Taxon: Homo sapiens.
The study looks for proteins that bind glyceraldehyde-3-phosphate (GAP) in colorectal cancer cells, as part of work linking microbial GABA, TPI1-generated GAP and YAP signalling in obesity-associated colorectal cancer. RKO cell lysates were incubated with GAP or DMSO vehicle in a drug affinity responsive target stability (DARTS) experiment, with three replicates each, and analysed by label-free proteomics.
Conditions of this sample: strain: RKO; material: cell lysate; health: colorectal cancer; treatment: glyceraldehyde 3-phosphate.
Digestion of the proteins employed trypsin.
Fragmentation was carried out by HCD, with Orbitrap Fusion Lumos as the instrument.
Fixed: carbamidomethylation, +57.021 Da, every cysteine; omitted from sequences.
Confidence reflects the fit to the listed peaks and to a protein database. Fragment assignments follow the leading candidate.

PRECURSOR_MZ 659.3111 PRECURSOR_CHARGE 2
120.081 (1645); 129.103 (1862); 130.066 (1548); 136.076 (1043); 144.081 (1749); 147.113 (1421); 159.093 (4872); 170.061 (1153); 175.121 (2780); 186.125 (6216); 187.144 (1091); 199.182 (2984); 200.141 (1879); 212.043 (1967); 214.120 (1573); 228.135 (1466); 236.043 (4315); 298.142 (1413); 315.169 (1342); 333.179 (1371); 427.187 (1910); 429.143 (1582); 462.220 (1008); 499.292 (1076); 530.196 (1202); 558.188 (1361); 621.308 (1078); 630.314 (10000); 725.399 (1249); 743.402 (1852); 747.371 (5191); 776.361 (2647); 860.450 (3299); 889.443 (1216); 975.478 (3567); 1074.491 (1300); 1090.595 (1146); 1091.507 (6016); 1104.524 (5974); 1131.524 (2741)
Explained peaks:
147.113 y1
333.179 y3
462.220 y4
630.314 y6
743.402 y7
1074.491 y10
1131.524 y11
129.103 y1-18
186.125 y2-18
315.169 y3-18
725.399 y7-18
429.143 b4-17
558.188 b5-17
298.142 internal PAE
427.187 internal PAEE
159.093 imm W
Leading candidate: WGSN[+0.9840]ELPAEEGK (more likely than not, 80%)
Measured neutral mass: 1316.608 Da